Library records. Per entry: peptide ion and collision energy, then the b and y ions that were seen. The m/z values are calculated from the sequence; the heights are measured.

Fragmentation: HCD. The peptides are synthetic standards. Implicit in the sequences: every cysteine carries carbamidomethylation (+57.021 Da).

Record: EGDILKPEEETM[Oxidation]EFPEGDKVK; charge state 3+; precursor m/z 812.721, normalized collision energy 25
mz:147.113 int:16 "y1"
mz:302.098 int:13 "b3"
mz:374.276 int:7 "y3"
mz:386.714 int:21 "y7++"
mz:415.182 int:9 "b4"
mz:460.248 int:15 "y8++"
mz:524.769 int:3 "y9++"
mz:528.266 int:15 "b5"
mz:546.325 int:5 "y5"
mz:598.287 int:11 "y10++"
mz:621.298 int:7 "b11++"
mz:648.811 int:18 "y11++"
mz:656.361 int:6 "b6"
mz:675.367 int:5 "y6"
mz:694.816 int:10 "b12++"
mz:713.332 int:5 "y12++"
mz:759.337 int:19 "b13++"
mz:772.420 int:100 "y7"
mz:832.872 int:6 "b14++"
mz:890.901 int:33 "y15++"
mz:919.488 int:18 "y8"
mz:945.919 int:5 "b16++"
mz:954.948 int:19 "y16++"
mz:1011.490 int:25 "y17++"
mz:1011.499 int:25 "b9"
mz:1048.531 int:17 "y9"
mz:1140.542 int:13 "b10"
mz:1195.566 int:5 "y10"
mz:1517.668 int:6 "b13"

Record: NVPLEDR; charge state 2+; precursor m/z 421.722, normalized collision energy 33
mz:175.119 int:24 "y1"
mz:214.119 int:10 "b2"
mz:290.146 int:10 "y2"
mz:311.171 int:1 "b3"
mz:315.166 int:42 "y5++"
mz:419.188 int:14 "y3"
mz:532.273 int:19 "y4"
mz:629.325 int:100 "y5"
mz:728.394 int:7 "y6"

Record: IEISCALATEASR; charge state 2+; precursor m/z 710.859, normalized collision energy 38
mz:175.119 int:24 "y1"
mz:243.134 int:100 "b2"
mz:262.151 int:6 "y2"
mz:333.188 int:23 "y3"
mz:356.218 int:4 "b3"
mz:462.231 int:8 "y4"
mz:563.278 int:26 "y5"
mz:634.315 int:44 "y6"
mz:747.400 int:40 "y7"
mz:818.437 int:39 "y8"
mz:978.467 int:31 "y9"
mz:1065.499 int:71 "y10"
mz:1178.583 int:30 "y11"
mz:1307.626 int:7 "y12"

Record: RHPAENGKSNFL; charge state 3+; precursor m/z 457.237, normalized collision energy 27
mz:132.102 int:44 "y1"
mz:147.587 int:4 "b2++"
mz:196.114 int:9 "b3++"
mz:231.632 int:39 "b4++"
mz:279.170 int:17 "y2"
mz:294.167 int:100 "b2"
mz:296.154 int:35 "b5++"
mz:304.674 int:3 "y5++"
mz:353.175 int:16 "b6++"
mz:381.686 int:8 "b7++"
mz:390.206 int:8 "y7++"
mz:445.733 int:8 "b8++"
mz:462.257 int:19 "b4"
mz:480.245 int:8 "y4"
mz:489.249 int:8 "b9++"
mz:538.772 int:40 "y10++"
mz:546.271 int:37 "b10++"
mz:591.300 int:19 "b5"
mz:608.340 int:3 "y5"
mz:619.805 int:55 "b11++"
mz:665.362 int:19 "y6"
mz:705.343 int:5 "b6"
mz:762.364 int:11 "b7"
mz:779.405 int:32 "y7"
mz:908.447 int:21 "y8"
mz:979.484 int:7 "y9"

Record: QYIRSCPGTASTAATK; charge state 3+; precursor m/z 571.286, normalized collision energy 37
mz:147.113 int:74 "y1"
mz:248.160 int:100 "y2"
mz:319.198 int:54 "y3"
mz:390.235 int:46 "y4"
mz:452.740 int:8 "y10++"
mz:491.282 int:31 "y5"
mz:578.314 int:80 "y6"
mz:648.346 int:36 "b5"
mz:649.352 int:91 "y7"
mz:710.864 int:28 "y14++"
mz:750.399 int:34 "y8"
mz:807.421 int:37 "y9"
mz:808.377 int:34 "b6"
mz:904.473 int:32 "y10"

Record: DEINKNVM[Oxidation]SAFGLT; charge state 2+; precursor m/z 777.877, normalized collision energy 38
mz:120.066 int:19 "y1"
mz:233.150 int:20 "y2"
mz:245.077 int:100 "b2"
mz:358.161 int:20 "b3"
mz:407.209 int:5 "b7++"
mz:437.239 int:4 "y4"
mz:472.204 int:15 "b4"
mz:480.726 int:8 "b8++"
mz:524.242 int:6 "b9++"
mz:559.761 int:1 "b10++"
mz:599.300 int:3 "y11++"
mz:600.299 int:9 "b5"
mz:714.342 int:19 "b6"
mz:813.410 int:27 "b7"
mz:960.445 int:5 "b8"
mz:1047.478 int:3 "b9"
mz:1118.515 int:6 "b10"

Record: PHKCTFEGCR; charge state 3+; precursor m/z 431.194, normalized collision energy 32
mz:175.119 int:64 "y1"
mz:235.119 int:35 "b2"
mz:392.171 int:74 "y3"
mz:521.214 int:100 "y4"
mz:529.231 int:26 "y8++"
mz:597.761 int:37 "y9++"
mz:668.282 int:44 "y5"
mz:769.330 int:15 "y6"
mz:929.360 int:41 "y7"

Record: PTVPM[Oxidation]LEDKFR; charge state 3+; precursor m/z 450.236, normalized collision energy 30
mz:175.119 int:9 "y1"
mz:199.108 int:12 "b2"
mz:283.158 int:3 "y4++"
mz:298.176 int:5 "b3"
mz:322.187 int:6 "y2"
mz:395.229 int:5 "b4"
mz:404.222 int:2 "y6++"
mz:477.739 int:3 "y7++"
mz:526.266 int:100 "y8++"
mz:542.264 int:7 "b5"
mz:565.309 int:13 "y4"
mz:575.800 int:17 "y9++"
mz:626.324 int:13 "y10++"
mz:694.352 int:7 "y5"
mz:807.436 int:8 "y6"
mz:954.471 int:3 "y7"
mz:1051.524 int:7 "y8"

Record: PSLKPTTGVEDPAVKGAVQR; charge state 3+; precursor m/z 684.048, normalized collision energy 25
mz:175.119 int:3 "y1"
mz:185.092 int:7 "b2"
mz:298.176 int:12 "b3"
mz:329.703 int:3 "y6++"
mz:379.238 int:3 "y7++"
mz:402.246 int:1 "y3"
mz:426.271 int:20 "b4"
mz:441.258 int:2 "b9++"
mz:463.283 int:100 "y9++"
mz:473.283 int:2 "y4"
mz:505.779 int:2 "b10++"
mz:520.796 int:8 "y10++"
mz:530.305 int:13 "y5"
mz:563.293 int:5 "b11++"
mz:585.317 int:4 "y11++"
mz:647.338 int:5 "b13++"
mz:658.399 int:11 "y6"
mz:663.362 int:4 "y13++"
mz:696.872 int:2 "b14++"
mz:713.886 int:4 "y14++"
mz:757.468 int:3 "y7"
mz:760.920 int:2 "b15++"
mz:764.410 int:3 "y15++"
mz:812.936 int:85 "y16++"
mz:876.984 int:8 "y17++"
mz:881.509 int:2 "b9"
mz:925.558 int:8 "y9"
mz:933.526 int:2 "y18++"
mz:1010.552 int:3 "b10"
mz:1040.585 int:2 "y10"
mz:1125.579 int:25 "b11"
mz:1169.627 int:1 "y11"
mz:1392.737 int:2 "b14"

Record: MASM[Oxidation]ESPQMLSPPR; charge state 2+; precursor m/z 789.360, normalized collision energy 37
mz:175.119 int:37 "y1"
mz:203.085 int:24 "b2"
mz:272.172 int:14 "y2"
mz:290.117 int:31 "b3"
mz:369.224 int:100 "y3"
mz:456.257 int:60 "y4"
mz:569.341 int:21 "y5"
mz:700.381 int:17 "y6"
mz:828.440 int:5 "y7"
mz:925.492 int:96 "y8"
mz:1012.524 int:48 "y9"
mz:1141.567 int:30 "y10"

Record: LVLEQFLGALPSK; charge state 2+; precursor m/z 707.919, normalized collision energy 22
mz:147.113 int:6 "y1"
mz:213.160 int:49 "b2"
mz:234.145 int:4 "y2"
mz:326.244 int:16 "b3"
mz:331.198 int:100 "y3"
mz:444.282 int:26 "y4"
mz:455.286 int:15 "b4"
mz:480.779 int:4 "y9++"
mz:515.319 int:7 "y5"
mz:545.301 int:2 "y10++"
mz:572.340 int:36 "y6"
mz:583.345 int:10 "b5"
mz:601.843 int:48 "y11++"
mz:651.377 int:6 "y12++"
mz:685.424 int:20 "y7"
mz:730.413 int:12 "b6"
mz:832.493 int:26 "y8"
mz:843.497 int:11 "b7"
mz:900.519 int:4 "b8"
mz:960.551 int:26 "y9"
mz:971.556 int:22 "b9"
mz:1084.640 int:28 "b10"
mz:1089.594 int:24 "y10"
mz:1202.678 int:37 "y11"
mz:1268.725 int:1 "b12"
mz:1301.746 int:2 "y12"

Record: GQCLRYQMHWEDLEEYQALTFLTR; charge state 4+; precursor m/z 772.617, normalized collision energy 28
mz:175.119 int:3 "y1"
mz:276.167 int:7 "y2"
mz:319.187 int:2 "y5++"
mz:375.729 int:2 "y6++"
mz:389.251 int:12 "y3"
mz:475.277 int:2 "y8++"
mz:536.319 int:28 "y4"
mz:556.809 int:1 "y9++"
mz:587.766 int:1 "b9++"
mz:615.303 int:1 "b5"
mz:616.271 int:1 "b14+++"
mz:637.367 int:56 "y5"
mz:659.286 int:4 "b15+++"
mz:680.806 int:2 "b10++"
mz:713.640 int:2 "b16+++"
mz:745.327 int:3 "b11++"
mz:750.451 int:38 "y6"
mz:756.326 int:2 "b17+++"
mz:780.005 int:7 "b18+++"
mz:802.840 int:14 "b12++"
mz:821.488 int:43 "y7"
mz:851.383 int:6 "b20+++"
mz:859.382 int:20 "b13++"
mz:906.425 int:1 "b7"
mz:923.904 int:37 "b14++"
mz:949.547 int:11 "y8"
mz:988.425 int:100 "b15++"
mz:1037.466 int:2 "b8"
mz:1069.957 int:23 "b16++"
mz:1112.610 int:1 "y9"
mz:1133.986 int:12 "b17++"
mz:1169.504 int:13 "b18++"
mz:1174.524 int:3 "b9"

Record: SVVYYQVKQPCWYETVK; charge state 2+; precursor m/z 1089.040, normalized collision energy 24
mz:147.113 int:3 "y1"
mz:286.176 int:18 "b3"
mz:347.229 int:8 "y3"
mz:449.239 int:13 "b4"
mz:476.271 int:9 "y4"
mz:612.303 int:15 "b5"
mz:639.335 int:7 "y5"
mz:740.361 int:16 "b6"
mz:839.430 int:36 "b7"
mz:864.924 int:22 "y13++"
mz:946.456 int:23 "y14++"
mz:967.525 int:9 "b8"
mz:995.990 int:20 "y15++"
mz:1082.498 int:100 "y8"
mz:1095.583 int:75 "b9"
mz:1210.556 int:40 "y9"
mz:1338.651 int:31 "y10"
mz:1437.719 int:5 "y11"

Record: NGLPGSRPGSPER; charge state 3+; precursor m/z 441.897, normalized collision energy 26
mz:172.072 int:9 "b2"
mz:175.119 int:2 "y1"
mz:285.156 int:12 "b3"
mz:401.214 int:1 "y3"
mz:443.230 int:1 "y8++"
mz:471.741 int:3 "y9++"
mz:520.268 int:100 "y10++"
mz:576.810 int:2 "y11++"
mz:605.320 int:3 "y12++"
mz:642.321 int:2 "y6"